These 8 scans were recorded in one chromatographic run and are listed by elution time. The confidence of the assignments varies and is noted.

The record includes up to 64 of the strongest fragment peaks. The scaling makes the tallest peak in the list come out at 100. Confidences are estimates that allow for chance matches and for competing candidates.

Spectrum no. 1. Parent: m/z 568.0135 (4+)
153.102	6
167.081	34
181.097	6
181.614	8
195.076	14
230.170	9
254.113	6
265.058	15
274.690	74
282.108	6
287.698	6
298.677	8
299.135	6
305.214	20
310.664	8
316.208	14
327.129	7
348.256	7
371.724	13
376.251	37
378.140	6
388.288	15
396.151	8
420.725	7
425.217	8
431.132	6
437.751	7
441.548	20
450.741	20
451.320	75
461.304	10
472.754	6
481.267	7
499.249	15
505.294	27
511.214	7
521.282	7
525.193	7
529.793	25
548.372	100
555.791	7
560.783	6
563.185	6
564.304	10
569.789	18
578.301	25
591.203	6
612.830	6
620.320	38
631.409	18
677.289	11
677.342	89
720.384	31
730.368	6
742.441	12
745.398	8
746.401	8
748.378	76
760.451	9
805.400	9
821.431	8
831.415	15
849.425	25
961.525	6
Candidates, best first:
  (tmtpro)-AEDGATPS(ph)PSNET(ph)PK(tmtpro) - almost certain, 98%
Modified residues: a TMTpro tag on the N-terminus, phosphorylation on S8, phosphorylation on T13 and a TMTpro tag on K15
Calculated monoisotopic mass: 2268.0209 Da
Organism: Homo sapiens
Order not fixed by the main ion series: P7-T13
Identified fragments: 451.320 [y1], 548.372 [y2], 274.690 [y2²⁺], 376.251 [b1], 505.294 [b2], 620.320 [b3], 677.342 [b4], 748.378 [b5], 849.425 [b6], 631.409 [y3-H3PO4], 316.208 [y3-H3PO4²⁺], 760.451 [y4-H3PO4], 437.751 [y5-H3PO4²⁺], 961.525 [y6-H3PO4], 481.267 [y6-H3PO4²⁺], 529.793 [y7-H3PO4²⁺], 730.368 [b5-H2O], 831.415 [b6-H2O], 348.256 [a1], 720.384 [a5], 821.431 [a6], 265.058 [int. PS(ph)], 299.135 [int. PSN], 563.185 [int. PS(ph)PSN], 305.214 [tag ion]

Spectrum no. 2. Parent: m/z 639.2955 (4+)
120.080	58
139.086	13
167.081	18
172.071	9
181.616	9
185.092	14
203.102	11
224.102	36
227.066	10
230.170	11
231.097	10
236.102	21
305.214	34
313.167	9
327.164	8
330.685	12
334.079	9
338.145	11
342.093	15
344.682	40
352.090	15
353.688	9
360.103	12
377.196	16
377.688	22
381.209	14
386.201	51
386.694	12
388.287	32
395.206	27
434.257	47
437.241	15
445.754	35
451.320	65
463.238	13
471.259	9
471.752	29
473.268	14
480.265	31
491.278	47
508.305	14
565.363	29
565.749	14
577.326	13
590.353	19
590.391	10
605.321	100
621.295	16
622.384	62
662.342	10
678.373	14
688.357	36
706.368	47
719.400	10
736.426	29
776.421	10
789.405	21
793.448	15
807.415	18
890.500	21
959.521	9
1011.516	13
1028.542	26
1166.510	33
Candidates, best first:
  (tmtpro)-EGNTTEDDFPSS(ph)PGNGNK(tmtpro) - almost certain, 98%
Modified residues: a TMTpro tag on the N-terminus, phosphorylation on S12 and a TMTpro tag on K18
Calculated monoisotopic mass: 2553.1518 Da
Organism: Homo sapiens
Order not fixed by the main ion series: E6-D8, P10-S12
Identified fragments: 451.320 [y1], 565.363 [y2], 622.384 [y3], 736.426 [y4], 793.448 [y5], 890.500 [y6], 445.754 [y6²⁺], 621.295 [y9²⁺], 434.257 [b1], 491.278 [b2], 605.321 [b3], 706.368 [b4], 807.415 [b5], 1166.510 [b8], 719.400 [y4-NH3], 776.421 [y5-NH3], 437.241 [y6-NH3²⁺], 959.521 [y7-H3PO4], 480.265 [y7-H3PO4²⁺], 473.268 [b2-H2O], 688.357 [b4-H2O], 789.405 [b5-H2O], 577.326 [a3], 678.373 [a4], 167.081 [int. PS-H2O], 172.071 [int. GN], 185.092 [int. PS], 203.102 [int. TT], 231.097 [int. TE], 334.079 [int. PSS(ph)-H2O], 342.093 [int. EDD-H2O], 352.090 [int. PSS(ph)], 360.103 [int. EDD], 120.080 [imm(F)], 305.214 [tag ion]

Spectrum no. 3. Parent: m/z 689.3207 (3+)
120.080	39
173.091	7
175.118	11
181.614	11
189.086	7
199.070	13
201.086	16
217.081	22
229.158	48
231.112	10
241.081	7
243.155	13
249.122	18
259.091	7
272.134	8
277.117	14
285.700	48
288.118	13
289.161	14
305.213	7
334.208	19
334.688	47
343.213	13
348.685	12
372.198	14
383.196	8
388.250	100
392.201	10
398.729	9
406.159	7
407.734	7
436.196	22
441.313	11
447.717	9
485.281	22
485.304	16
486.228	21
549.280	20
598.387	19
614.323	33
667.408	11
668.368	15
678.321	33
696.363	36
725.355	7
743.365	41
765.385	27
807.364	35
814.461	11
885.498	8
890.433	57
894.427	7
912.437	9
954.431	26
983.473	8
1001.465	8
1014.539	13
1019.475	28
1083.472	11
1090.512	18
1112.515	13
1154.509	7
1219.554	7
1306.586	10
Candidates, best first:
  (tmtpro)-T(ph)PLSEAEFEEIM(ox)NR - almost certain, 99%
Modified residues: a TMTpro tag on the N-terminus, phosphorylation on T1 and oxidation on M12
Calculated monoisotopic mass: 2064.9400 Da
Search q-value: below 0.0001
Organism: Homo sapiens
Order not fixed by the main ion series: P2-L3, S4-E5
Identified fragments: 175.118 [y1], 289.161 [y2], 436.196 [y3], 549.280 [y4], 678.321 [y5], 807.364 [y6], 954.431 [y7], 1083.472 [y8], 1154.509 [y9], 486.228 [b1], 696.363 [b3], 912.437 [b5], 983.473 [b6], 1112.515 [b7], 272.134 [y2-NH3], 372.198 [y3-CH4SO], 485.281 [y4-CH4SO], 614.323 [y5-CH4SO], 743.365 [y6-CH4SO], 890.433 [y7-CH4SO], 1019.475 [y8-CH4SO], 1090.512 [y9-CH4SO], 1219.554 [y10-CH4SO], 1306.586 [y11-CH4SO], 485.304 [b2-H3PO4], 598.387 [b3-H3PO4], 765.385 [b4-H2O], 814.461 [b5-H3PO4], 894.427 [b5-H2O], 885.498 [b6-H3PO4], 1014.539 [b7-H3PO4], 668.368 [a3], 288.118 [int. SEA], 406.159 [int. EFE], 120.080 [imm(F)], 305.213 [tag ion]

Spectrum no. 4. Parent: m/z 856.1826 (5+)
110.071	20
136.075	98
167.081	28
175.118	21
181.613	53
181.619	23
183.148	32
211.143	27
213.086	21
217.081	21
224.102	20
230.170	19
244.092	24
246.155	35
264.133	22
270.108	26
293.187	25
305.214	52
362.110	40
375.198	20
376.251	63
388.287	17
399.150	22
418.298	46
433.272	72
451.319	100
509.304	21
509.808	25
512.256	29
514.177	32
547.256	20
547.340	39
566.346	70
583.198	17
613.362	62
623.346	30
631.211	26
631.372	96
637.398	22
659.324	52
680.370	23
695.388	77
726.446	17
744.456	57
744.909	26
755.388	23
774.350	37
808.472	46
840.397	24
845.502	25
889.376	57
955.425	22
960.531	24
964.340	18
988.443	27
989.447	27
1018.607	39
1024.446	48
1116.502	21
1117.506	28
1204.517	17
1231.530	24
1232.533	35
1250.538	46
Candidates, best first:
  (tmtpro)-AGPTLTDENGDDLGLPPS(ph)PGDTSYYQDQVDDFHEAR - about even, 55%
  (tmtpro)-AGPTLTDENGDDLGLPPSPGDTS(ph)YYQDQVDDFHEAR - less likely, 15%
  (tmtpro)-AGPTLTDENGDDLGLPPSPGDT(ph)SYYQDQVDDFHEAR - less likely, 10%
  (tmtpro)-AGPTLTDENGDDLGLPPSPGDTSY(ph)YQDQVDDFHEAR - less likely, 5%
  another sequence or form - less likely, 15%
Organism: Homo sapiens
Identified fragments for the leading candidate: 175.118 [y1], 246.155 [y2], 375.198 [y3], 512.256 [y4], 659.324 [y5], 774.350 [y6], 889.376 [y7], 988.443 [y8], 1116.502 [y9], 1231.530 [y10], 376.251 [b1], 433.272 [b2], 631.372 [b4], 744.456 [b5], 845.502 [b6], 960.531 [b7], 613.362 [b4-H2O], 726.446 [b5-H2O], 270.108 [int. PGD], 362.110 [int. PPS(ph)], 631.211 [int. PPS(ph)PGD], 110.071 [imm(H)], 136.075 [imm(Y)], 305.214 [tag ion], 989.447 [y8 13C], 1117.506 [y9 13C], 1232.533 [y10 13C]

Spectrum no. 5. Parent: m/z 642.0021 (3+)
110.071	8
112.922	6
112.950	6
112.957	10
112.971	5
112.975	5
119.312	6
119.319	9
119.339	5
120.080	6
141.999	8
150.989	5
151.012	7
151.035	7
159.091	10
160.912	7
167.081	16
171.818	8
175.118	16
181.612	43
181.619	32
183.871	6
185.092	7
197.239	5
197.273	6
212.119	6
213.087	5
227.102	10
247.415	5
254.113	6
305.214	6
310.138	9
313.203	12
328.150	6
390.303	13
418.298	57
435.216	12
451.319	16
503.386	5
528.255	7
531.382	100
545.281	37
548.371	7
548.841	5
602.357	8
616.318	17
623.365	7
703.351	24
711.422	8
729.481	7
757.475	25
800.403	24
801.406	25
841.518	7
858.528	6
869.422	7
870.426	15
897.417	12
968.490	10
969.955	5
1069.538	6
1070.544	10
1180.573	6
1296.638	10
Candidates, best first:
  (tmtpro)-LLPETVS(ph)PSAPSWR - almost certain, 99%
Modified residues: a TMTpro tag on the N-terminus and phosphorylation on S7
Calculated monoisotopic mass: 1922.9828 Da
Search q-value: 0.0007
Organism: Homo sapiens
Order not fixed by the main ion series: P3-E4, V6-S7, P11-W13
Identified fragments: 175.118 [y1], 545.281 [y4], 616.318 [y5], 703.351 [y6], 800.403 [y7], 418.298 [b1], 531.382 [b2], 757.475 [b4], 858.528 [b5], 528.255 [y4-NH3], 869.422 [y8-H3PO4], 435.216 [y8-H3PO4²⁺], 968.490 [y9-H3PO4], 1069.538 [y10-H3PO4], 390.303 [a1], 503.386 [a2], 729.481 [a4], 167.081 [int. PS-H2O], 185.092 [int. PS], 227.102 [int. PE], 310.138 [int. PET-H2O], 328.150 [int. PET], 159.091 [imm(W)], 305.214 [tag ion], 801.406 [y7 13C]

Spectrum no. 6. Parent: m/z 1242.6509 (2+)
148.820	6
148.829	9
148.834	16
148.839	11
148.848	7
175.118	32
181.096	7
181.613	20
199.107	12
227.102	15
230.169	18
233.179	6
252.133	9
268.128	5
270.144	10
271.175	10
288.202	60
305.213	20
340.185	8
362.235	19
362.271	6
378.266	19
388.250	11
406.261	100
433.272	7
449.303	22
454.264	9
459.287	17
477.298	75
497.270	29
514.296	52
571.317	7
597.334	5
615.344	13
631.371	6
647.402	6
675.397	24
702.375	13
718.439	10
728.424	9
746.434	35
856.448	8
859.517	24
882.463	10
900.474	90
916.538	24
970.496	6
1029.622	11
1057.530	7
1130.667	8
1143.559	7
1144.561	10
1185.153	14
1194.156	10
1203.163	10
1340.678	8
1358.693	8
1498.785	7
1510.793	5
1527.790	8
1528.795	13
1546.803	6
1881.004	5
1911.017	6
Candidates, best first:
  (tmtpro)-TAPTALGITLSSS(ph)PTSTPELR - more likely than not, 80%
  (tmtpro)-TAPTALGITLS(ph)SSPTSTPELR - less likely, 10%
  (tmtpro)-TAPTALGITLSS(ph)SPTSTPELR - less likely, 5%
Organism: Homo sapiens
Identified fragments for the leading candidate: 175.118 [y1], 288.202 [y2], 514.296 [y4], 615.344 [y5], 702.375 [y6], 900.474 [y8], 406.261 [b1], 477.298 [b2], 675.397 [b4], 746.434 [b5], 859.517 [b6], 916.538 [b7], 1029.622 [b8], 1130.667 [b9], 271.175 [y2-NH3], 497.270 [y4-NH3], 597.334 [y5-H2O], 882.463 [y8-H2O], 1143.559 [y11-H3PO4], 1527.790 [y15-H3PO4], 459.287 [b2-H2O], 728.424 [b5-H2O], 378.266 [a1], 449.303 [a2], 647.402 [a4], 718.439 [a5], 181.096 [int. PT-H2O], 199.107 [int. PT], 227.102 [int. PE], 252.133 [int. APT-H2O], 270.144 [int. APT], 340.185 [int. PEL], 305.213 [tag ion], 1528.795 [y15-H3PO4 13C]

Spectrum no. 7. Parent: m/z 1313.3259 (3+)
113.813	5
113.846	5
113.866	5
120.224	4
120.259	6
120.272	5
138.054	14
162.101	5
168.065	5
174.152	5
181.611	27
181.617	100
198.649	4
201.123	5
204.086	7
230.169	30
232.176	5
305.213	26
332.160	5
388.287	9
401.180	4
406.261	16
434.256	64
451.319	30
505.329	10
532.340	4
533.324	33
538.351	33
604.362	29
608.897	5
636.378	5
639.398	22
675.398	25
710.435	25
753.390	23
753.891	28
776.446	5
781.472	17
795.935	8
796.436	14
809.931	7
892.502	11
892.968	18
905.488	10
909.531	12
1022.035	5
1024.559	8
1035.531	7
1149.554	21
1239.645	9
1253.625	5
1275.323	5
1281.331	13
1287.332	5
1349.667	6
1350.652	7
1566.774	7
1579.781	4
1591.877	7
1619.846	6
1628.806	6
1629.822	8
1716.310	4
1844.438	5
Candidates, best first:
  (tmtpro)-EVAATEEDVTRLPS(ph)PTSPFSSLSQDQAATSK(tmtpro) - highly likely, 90%
  (tmtpro)-EVAATEEDVTRLPSPTS(ph)PFSSLSQDQAATSK(tmtpro) - less likely, 5%
Modified residues: a TMTpro tag on the N-terminus, phosphorylation on S14 and a TMTpro tag on K31
Calculated monoisotopic mass: 3936.9491 Da
Organism: Homo sapiens
Order not fixed by the main ion series: E7-D8, V9-T10, P13-L22, S23-Q24
Identified fragments for the leading candidate: 451.319 [y1], 538.351 [y2], 639.398 [y3], 710.435 [y4], 781.472 [y5], 909.531 [y6], 1024.559 [y7], 1239.645 [y9], 434.256 [b1], 533.324 [b2], 604.362 [b3], 675.398 [b4], 776.446 [b5], 905.488 [b6], 1149.554 [b8], 1349.667 [b10], 753.390 [b11²⁺], 809.931 [b12²⁺], 892.502 [y6-NH3], 892.968 [b14-H3PO4²⁺], 1035.531 [b17-H3PO4²⁺], 406.261 [a1], 505.329 [a2], 201.123 [int. VT], 332.160 [int. SPF], 305.213 [tag ion], 753.891 [b11²⁺ 13C]

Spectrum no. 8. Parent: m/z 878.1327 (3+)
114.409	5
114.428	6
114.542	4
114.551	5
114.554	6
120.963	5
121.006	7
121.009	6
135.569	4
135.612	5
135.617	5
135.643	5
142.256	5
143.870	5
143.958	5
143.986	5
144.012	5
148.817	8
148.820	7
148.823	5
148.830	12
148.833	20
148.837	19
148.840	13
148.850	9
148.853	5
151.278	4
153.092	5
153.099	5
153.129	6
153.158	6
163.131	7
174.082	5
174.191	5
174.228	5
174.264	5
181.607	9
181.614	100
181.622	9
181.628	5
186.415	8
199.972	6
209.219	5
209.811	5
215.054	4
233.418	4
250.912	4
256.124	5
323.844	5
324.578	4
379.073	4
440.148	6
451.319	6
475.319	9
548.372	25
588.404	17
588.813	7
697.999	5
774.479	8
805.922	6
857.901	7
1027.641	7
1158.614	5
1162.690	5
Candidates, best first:
  (tmtpro)-GIIWGEDTLM(ox)EYLENPK(tmtpro) - highly likely, 90%
Modified residues: a TMTpro tag on the N-terminus, oxidation on M10 and a TMTpro tag on K17
Calculated monoisotopic mass: 2631.3751 Da
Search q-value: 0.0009
Organism: Homo sapiens
Order not fixed by the main ion series: G1-I2, G5-N15
Identified fragments: 451.319 [y1], 548.372 [y2], 475.319 [b2], 588.404 [b3], 774.479 [b4], 1158.614 [b8-H2O]

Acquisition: Taxon: Homo sapiens. Conditions of this sample: strain: RPE1; material: cells; tmt mix: wild type and Cdh1 mutant, barasertib and untreated. Proteins were proteolysed with trypsin. Spectra from Orbitrap Eclipse, fragmentation method HCD.